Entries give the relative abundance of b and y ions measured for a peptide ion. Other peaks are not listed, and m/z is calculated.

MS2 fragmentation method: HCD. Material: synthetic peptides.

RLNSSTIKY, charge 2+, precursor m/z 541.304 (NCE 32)
- 182.081 ... 33 y1
- 310.176 ... 30 y2
- 384.235 ... 1 b3
- 423.260 ... 1 y3
- 450.767 ... 3 b8²⁺
- 558.299 ... 3 b5
- 659.347 ... 44 b6
- 772.431 ... 100 b7

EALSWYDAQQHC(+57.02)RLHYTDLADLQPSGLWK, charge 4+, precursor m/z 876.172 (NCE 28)
- 147.113 ... 6 y1
- 201.087 ... 31 b2
- 314.171 ... 5 b3
- 333.192 ... 18 y2
- 344.195 ... 15 y6²⁺
- 401.203 ... 3 b4
- 446.276 ... 2 y3
- 503.298 ... 6 y4
- 587.282 ... 1 b5
- 590.330 ... 8 y5
- 687.382 ... 100 y6
- 815.441 ... 6 y7
- 820.378 ... 3 b20³⁺
- 856.092 ... 1 y21³⁺
- 858.720 ... 2 b21³⁺
- 872.439 ... 1 y15²⁺
- 879.771 ... 2 y22³⁺
- 928.525 ... 8 y8
- 948.434 ... 2 b15²⁺
- 972.468 ... 7 y24³⁺
- 1029.966 ... 3 b16²⁺
- 1034.494 ... 6 y25³⁺
- 1043.552 ... 10 y9
- 1063.505 ... 9 y26³⁺
- 1080.489 ... 2 b17²⁺
- 1087.047 ... 2 y18²⁺
- 1101.200 ... 3 y27³⁺
- 1114.589 ... 6 y10
- 1138.003 ... 6 b18²⁺
- 1155.576 ... 3 y19²⁺
- 1194.545 ... 3 b19²⁺
- 1219.605 ... 2 y20²⁺
- 1227.673 ... 3 y11
- 1230.063 ... 3 b20²⁺
- 1287.577 ... 17 b21²⁺
- 1342.700 ... 2 y12
- 1344.119 ... 3 b22²⁺
- 1443.748 ... 2 y13

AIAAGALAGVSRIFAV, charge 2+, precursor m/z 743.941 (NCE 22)
- 118.086 ... 3 y1
- 185.128 ... 14 b2
- 189.123 ... 21 y2
- 256.166 ... 24 b3
- 327.203 ... 16 b4
- 336.192 ... 27 y3
- 384.224 ... 18 b5
- 449.276 ... 9 y4
- 455.261 ... 52 b6
- 519.806 ... 27 b12²⁺
- 568.345 ... 49 b7
- 576.348 ... 35 b13²⁺
- 580.843 ... 1 y12²⁺
- 605.377 ... 53 y5
- 616.362 ... 9 y13²⁺
- 639.382 ... 57 b8
- 649.883 ... 60 b14²⁺
- 651.880 ... 13 y14²⁺
- 685.401 ... 72 b15²⁺
- 692.409 ... 52 y6
- 696.404 ... 17 b9
- 791.477 ... 18 y7
- 795.472 ... 25 b10
- 848.499 ... 100 y8
- 882.504 ... 25 b11
- 919.536 ... 73 y9
- 1032.620 ... 36 y10
- 1038.605 ... 18 b12
- 1103.657 ... 11 y11
- 1151.690 ... 39 b13
- 1160.679 ... 27 y12
- 1231.716 ... 9 y13
- 1298.758 ... 15 b14
- 1302.753 ... 10 y14
- 1369.795 ... 2 b15

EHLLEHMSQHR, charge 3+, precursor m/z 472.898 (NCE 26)
- 175.119 ... 22 y1
- 267.109 ... 32 b2
- 312.178 ... 6 y2
- 329.658 ... 11 y5²⁺
- 380.193 ... 26 b3
- 398.188 ... 29 y6²⁺
- 440.236 ... 8 y3
- 445.713 ... 2 b7²⁺
- 462.709 ... 18 y7²⁺
- 493.277 ... 5 b4
- 519.251 ... 59 y8²⁺
- 527.268 ... 59 y4
- 575.793 ... 100 y9²⁺
- 621.788 ... 2 b10²⁺
- 622.320 ... 11 b5
- 644.322 ... 3 y10²⁺
- 658.309 ... 40 y5
- 759.378 ... 7 b6
- 795.368 ... 8 y6
- 924.410 ... 3 y7

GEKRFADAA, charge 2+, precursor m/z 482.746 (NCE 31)
- 161.092 ... 39 y2
- 187.071 ... 44 b2
- 276.119 ... 5 y3
- 309.672 ... 11 b5²⁺
- 345.190 ... 33 b6²⁺
- 389.714 ... 29 y7²⁺
- 402.704 ... 100 b7²⁺
- 438.222 ... 48 b8²⁺
- 454.235 ... 9 y8²⁺
- 471.267 ... 11 b4
- 618.336 ... 39 b5
- 650.326 ... 22 y6
- 689.373 ... 76 b6
- 778.421 ... 32 y7
- 804.400 ... 84 b7
- 875.437 ... 22 b8

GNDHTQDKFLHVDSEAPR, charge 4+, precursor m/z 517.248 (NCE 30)
- 172.072 ... 10 b2
- 172.108 ... 2 y3²⁺
- 175.119 ... 6 y1
- 263.106 ... 1 b5²⁺
- 272.172 ... 14 y2
- 287.099 ... 3 b3
- 343.209 ... 28 y3
- 387.193 ... 6 y7²⁺
- 424.158 ... 6 b4
- 431.871 ... 18 b11³⁺
- 433.567 ... 5 y11³⁺
- 448.696 ... 2 b8²⁺
- 455.723 ... 19 y8²⁺
- 464.893 ... 5 b12³⁺
- 471.909 ... 3 y12³⁺
- 472.251 ... 17 y4
- 503.236 ... 45 b13³⁺
- 512.265 ... 12 y9²⁺
- 522.231 ... 4 b9²⁺
- 525.205 ... 6 b5
- 532.246 ... 4 b14³⁺
- 548.278 ... 9 y14³⁺
- 559.283 ... 64 y5
- 578.773 ... 7 b10²⁺
- 585.799 ... 23 y10²⁺
- 593.964 ... 21 y15³⁺
- 632.306 ... 26 y16³⁺
- 647.302 ... 60 b11²⁺
- 649.846 ... 7 y11²⁺
- 653.264 ... 2 b6
- 670.321 ... 2 y17³⁺
- 674.310 ... 100 y6
- 707.360 ... 8 y12²⁺
- 768.291 ... 8 b7
- 771.389 ... 4 y13²⁺
- 773.379 ... 20 y7
- 821.913 ... 3 y14²⁺
- 910.438 ... 4 y8

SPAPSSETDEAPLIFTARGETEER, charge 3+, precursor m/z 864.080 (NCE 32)
- 175.119 ... 25 y1
- 185.092 ... 75 b2
- 256.129 ... 44 b3
- 304.162 ... 24 y2
- 353.182 ... 6 b4
- 534.252 ... 9 y4
- 720.316 ... 5 y6
- 759.899 ... 36 y13²⁺
- 795.418 ... 32 y14²⁺
- 859.939 ... 63 y15²⁺
- 917.453 ... 41 y16²⁺
- 967.976 ... 73 y17²⁺
- 1032.498 ... 50 y18²⁺
- 1076.014 ... 65 y19²⁺
- 1119.530 ... 59 y20²⁺
- 1168.056 ... 100 y21²⁺
- 1203.575 ... 35 y22²⁺

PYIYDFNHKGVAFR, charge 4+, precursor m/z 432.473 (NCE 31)
- 175.119 ... 47 y1
- 261.123 ... 100 b2
- 310.175 ... 9 y8³⁺
- 322.187 ... 46 y2
- 339.208 ... 7 y6²⁺
- 359.198 ... 23 y9³⁺
- 374.207 ... 43 b3
- 393.224 ... 90 y3
- 407.738 ... 58 y7²⁺
- 464.759 ... 35 y8²⁺
- 492.293 ... 13 y4
- 537.271 ... 21 b4
- 538.293 ... 60 y9²⁺
- 549.314 ... 94 y5
- 595.807 ... 59 y10²⁺
- 652.298 ... 40 b5
- 733.881 ... 10 y12²⁺
- 814.468 ... 14 y7

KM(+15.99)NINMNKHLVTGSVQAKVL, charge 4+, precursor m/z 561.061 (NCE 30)
- 132.102 ... 66 y1
- 231.170 ... 25 y2
- 276.138 ... 7 b2
- 279.684 ... 18 y5²⁺
- 309.157 ... 8 b5²⁺
- 329.218 ... 14 y6²⁺
- 359.265 ... 33 y3
- 372.734 ... 5 y7²⁺
- 376.520 ... 9 b9³⁺
- 390.181 ... 6 b3
- 414.214 ... 14 b10³⁺
- 430.302 ... 65 y4
- 447.237 ... 13 b11³⁺
- 451.769 ... 7 y9²⁺
- 480.920 ... 7 b12³⁺
- 499.927 ... 14 b13³⁺
- 503.265 ... 19 b4
- 528.938 ... 17 b14³⁺
- 558.361 ... 100 y5
- 564.276 ... 45 b9²⁺
- 604.647 ... 18 b16³⁺
- 617.308 ... 14 b5
- 620.818 ... 62 b10²⁺
- 657.429 ... 8 y6
- 670.352 ... 39 b11²⁺
- 704.047 ... 12 b19³⁺
- 705.047 ... 11 y19³⁺
- 720.876 ... 17 b12²⁺
- 744.461 ... 9 y7
- 749.387 ... 20 b13²⁺
- 792.903 ... 85 b14²⁺
- 842.437 ... 31 b15²⁺
- 902.531 ... 24 y9
- 906.466 ... 14 b16²⁺
- 941.985 ... 8 b17²⁺
- 990.486 ... 10 b8

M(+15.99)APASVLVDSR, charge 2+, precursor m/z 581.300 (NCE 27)
- 175.119 ... 2 y1
- 219.080 ... 47 b2
- 262.151 ... 18 y2
- 316.133 ... 4 b3
- 377.178 ... 5 y3
- 387.170 ... 5 b4
- 472.264 ... 100 y9²⁺
- 474.202 ... 3 b5
- 476.246 ... 8 y4
- 507.783 ... 3 y10²⁺
- 573.270 ... 3 b6
- 589.330 ... 20 y5
- 686.354 ... 2 b7
- 688.399 ... 8 y6
- 775.431 ... 18 y7
- 785.423 ... 3 b8
- 846.468 ... 8 y8
- 943.521 ... 92 y9
- 1014.558 ... 4 y10

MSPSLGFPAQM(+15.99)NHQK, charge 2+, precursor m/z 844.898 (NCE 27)
- 275.171 ... 3 y2
- 403.165 ... 3 b4
- 485.232 ... 3 y8²⁺
- 516.249 ... 4 b5
- 573.270 ... 4 b6
- 587.277 ... 7 y10²⁺
- 643.819 ... 9 y11²⁺
- 673.309 ... 3 y5
- 687.335 ... 3 y12²⁺
- 720.339 ... 16 b7
- 735.862 ... 100 y13²⁺
- 779.378 ... 12 y14²⁺
- 969.457 ... 81 y8
- 1116.526 ... 13 y9
- 1173.547 ... 36 y10
- 1286.631 ... 3 y11
- 1470.716 ... 3 y13

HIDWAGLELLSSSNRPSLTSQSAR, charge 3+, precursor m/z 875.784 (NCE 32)
- 175.119 ... 14 y1
- 251.150 ... 51 b2
- 366.177 ... 19 b3
- 552.257 ... 8 b4
- 623.294 ... 8 b5
- 680.315 ... 3 b6
- 739.371 ... 4 y14²⁺
- 762.410 ... 3 y7
- 793.399 ... 3 b7
- 795.913 ... 5 y15²⁺
- 840.429 ... 2 b15²⁺
- 849.442 ... 4 y8
- 852.455 ... 13 y16²⁺
- 916.977 ... 9 y17²⁺
- 922.442 ... 5 b8
- 946.495 ... 11 y9
- 973.519 ... 6 y18²⁺
- 1002.029 ... 46 y19²⁺
- 1035.526 ... 3 b9
- 1037.548 ... 34 y20²⁺
- 1130.588 ... 43 y21²⁺
- 1188.101 ... 100 y22²⁺
- 1235.642 ... 3 b11
- 1244.643 ... 22 y23²⁺